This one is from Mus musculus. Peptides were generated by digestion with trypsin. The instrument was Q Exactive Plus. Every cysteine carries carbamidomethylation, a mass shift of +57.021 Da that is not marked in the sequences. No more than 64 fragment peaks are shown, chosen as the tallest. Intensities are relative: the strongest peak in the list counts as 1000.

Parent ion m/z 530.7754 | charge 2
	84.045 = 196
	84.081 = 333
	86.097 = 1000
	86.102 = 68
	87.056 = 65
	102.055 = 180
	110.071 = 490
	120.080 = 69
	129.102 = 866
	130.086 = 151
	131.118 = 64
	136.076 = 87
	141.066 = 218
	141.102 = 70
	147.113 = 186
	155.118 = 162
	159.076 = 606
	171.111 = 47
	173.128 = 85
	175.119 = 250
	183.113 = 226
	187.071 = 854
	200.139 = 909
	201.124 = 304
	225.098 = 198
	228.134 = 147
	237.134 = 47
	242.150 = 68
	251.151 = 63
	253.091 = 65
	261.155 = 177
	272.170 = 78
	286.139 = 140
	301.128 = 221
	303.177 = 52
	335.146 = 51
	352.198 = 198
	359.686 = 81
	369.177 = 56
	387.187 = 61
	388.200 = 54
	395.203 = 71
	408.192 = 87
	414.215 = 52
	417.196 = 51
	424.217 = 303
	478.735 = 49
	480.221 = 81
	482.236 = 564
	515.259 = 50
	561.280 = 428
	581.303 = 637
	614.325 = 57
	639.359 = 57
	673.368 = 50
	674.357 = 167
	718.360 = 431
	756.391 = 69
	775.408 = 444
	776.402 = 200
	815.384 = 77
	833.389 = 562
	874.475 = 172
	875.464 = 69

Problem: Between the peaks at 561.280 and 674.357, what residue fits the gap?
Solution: Peak-to-peak difference 113.077; matches leucine or isoleucine (L/I), residue mass 113.084.

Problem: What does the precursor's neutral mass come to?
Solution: Multiplying (m/z − 1.00728) by 2 gives a neutral mass of 1059.536 Da.

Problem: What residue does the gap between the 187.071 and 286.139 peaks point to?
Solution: A residue mass of 99.068, that of valine (V), matches the observed gap of 99.068.

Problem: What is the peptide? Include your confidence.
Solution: {"GEVTIHYNK": "near certain, 99%"}

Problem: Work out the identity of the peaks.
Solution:
ion	m/z
immonium E-H2O	84.045
immonium K-NH3	84.081
immonium L/I	86.097
immonium N	87.056
immonium E	102.055
immonium H	110.071
y1-H2O+	129.102
y1-NH3+	130.086
immonium Y	136.076
y1+	147.113
a2+	159.076
b2+	187.071
y2+	261.155
b3+	286.139
int. TIH	352.198
b4-H2O+	369.177
b4+	387.187
int. IHY	414.215
y3+	424.217
int. TIHY	515.259
y4+	561.280
y5+	674.357
y6+	775.408
y7+	874.475

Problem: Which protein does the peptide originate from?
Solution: PRKCA-binding protein (Pick1, Q62083), residues 95 to 103; the same sequence is also encoded elsewhere (other genes: 1).

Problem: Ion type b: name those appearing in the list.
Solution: b2, b3 and b4.

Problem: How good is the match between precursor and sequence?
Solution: theoretical_mz=530.7747; error=+1.3 ppm.